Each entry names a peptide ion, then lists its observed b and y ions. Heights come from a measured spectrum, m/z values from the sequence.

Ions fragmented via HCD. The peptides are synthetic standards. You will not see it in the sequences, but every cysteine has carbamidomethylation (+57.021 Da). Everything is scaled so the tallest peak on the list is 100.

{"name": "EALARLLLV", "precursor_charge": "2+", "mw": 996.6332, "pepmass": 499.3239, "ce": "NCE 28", "mz": [767.4774,231.1703,797.5607,118.0863,684.4767,880.5615,201.0870,654.3933,613.4396,384.2423,868.5978,541.3093,327.7003,314.1711,440.7844,399.2840,344.2544], "intensity": [100,73,68,57,52,49,29,20,17,9,8,8,5,4,4,2,2], "ion": ["b7","y2","y7","y1","y6","b8","b2","b6","y5","b7^2","y8","b5","b6^2","b3","b8^2","y7^2","y3"]}

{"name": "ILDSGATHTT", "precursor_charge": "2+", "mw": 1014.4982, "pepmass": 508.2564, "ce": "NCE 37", "mz": [789.3373,358.1721,227.1754,674.3104,902.4214,459.2198,342.2024,587.2784,120.0655,530.2569,221.1132], "intensity": [100,70,50,48,32,19,16,15,12,10,8], "ion": ["y8","y3","b2","y7","y9","y4","b3","y6","y1","y5","y2"]}

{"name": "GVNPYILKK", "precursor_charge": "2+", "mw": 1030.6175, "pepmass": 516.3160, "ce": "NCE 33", "mz": [761.4920,157.0972,381.2496,875.5349,275.2078,147.1128,388.2918,664.4392,438.2711,501.3759,271.1401,136.0737,644.3402,332.7232,368.1928], "intensity": [100,44,40,37,24,23,23,21,21,18,18,8,2,2,1], "ion": ["y6","b2","y6^2","y7","y2","y1","y3","y5","y7^2","y4","b3","Imm-Y","b6","y5^2","b4"]}